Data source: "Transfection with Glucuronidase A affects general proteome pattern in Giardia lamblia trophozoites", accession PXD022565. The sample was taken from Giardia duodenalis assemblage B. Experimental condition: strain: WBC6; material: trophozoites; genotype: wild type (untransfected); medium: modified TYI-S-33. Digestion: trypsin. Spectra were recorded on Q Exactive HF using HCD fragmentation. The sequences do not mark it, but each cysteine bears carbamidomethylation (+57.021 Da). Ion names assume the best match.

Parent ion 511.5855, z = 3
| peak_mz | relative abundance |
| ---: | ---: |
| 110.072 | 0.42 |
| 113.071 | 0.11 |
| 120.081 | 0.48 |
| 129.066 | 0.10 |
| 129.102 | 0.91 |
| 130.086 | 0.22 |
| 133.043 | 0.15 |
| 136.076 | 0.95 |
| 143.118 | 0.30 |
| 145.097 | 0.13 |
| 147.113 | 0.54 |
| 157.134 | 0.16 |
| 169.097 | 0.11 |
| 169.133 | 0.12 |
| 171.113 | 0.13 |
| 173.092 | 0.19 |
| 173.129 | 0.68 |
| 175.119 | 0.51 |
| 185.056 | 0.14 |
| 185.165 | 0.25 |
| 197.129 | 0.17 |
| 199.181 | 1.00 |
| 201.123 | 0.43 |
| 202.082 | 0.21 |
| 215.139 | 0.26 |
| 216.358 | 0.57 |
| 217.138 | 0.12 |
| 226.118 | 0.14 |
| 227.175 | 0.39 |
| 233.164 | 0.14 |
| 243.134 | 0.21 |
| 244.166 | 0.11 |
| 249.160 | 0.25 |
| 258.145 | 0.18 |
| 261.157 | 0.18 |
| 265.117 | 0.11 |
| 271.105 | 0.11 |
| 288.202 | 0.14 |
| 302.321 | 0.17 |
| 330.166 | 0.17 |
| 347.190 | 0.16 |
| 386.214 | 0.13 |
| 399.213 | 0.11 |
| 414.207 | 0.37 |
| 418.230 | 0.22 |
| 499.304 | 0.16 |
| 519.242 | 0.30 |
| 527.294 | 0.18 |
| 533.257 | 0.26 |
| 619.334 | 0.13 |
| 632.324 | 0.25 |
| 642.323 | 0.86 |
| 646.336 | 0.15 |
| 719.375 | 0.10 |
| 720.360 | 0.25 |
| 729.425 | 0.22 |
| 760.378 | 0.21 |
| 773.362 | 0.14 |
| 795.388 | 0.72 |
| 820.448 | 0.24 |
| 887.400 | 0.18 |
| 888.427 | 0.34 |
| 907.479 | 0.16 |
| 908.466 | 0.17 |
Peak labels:
m/z 147.11: y1 +K
m/z 347.19: y3 +AE
m/z 418.23: y4 +A
m/z 533.26: y5 +D
m/z 646.34: y6 +I
m/z 760.38: y7 +N
m/z 414.21: b4
m/z 527.29: b5 +L
m/z 642.32: b6 +D
m/z 773.36: b7 +M
m/z 887.40: b8 +N
m/z 129.10: y1-H2O
m/z 130.09: y1-NH3
m/z 258.15: y2-H2O
m/z 330.17: y3-NH3
m/z 386.21: a4
Best hit: RGEALDMNIDAAEK
Probability: 99%
PTMs: none; Formula: C62H105N19O24S; Monoisotopic mass: 1531.7301 Da; Error: +3.0 ppm; Protein: TCP-1 chaperonin subunit zeta cpn60 chaperonin family protein (QR46_1966, A0A132NWI3); Taxon: Giardia duodenalis; Neutral mass: 1531.735 Da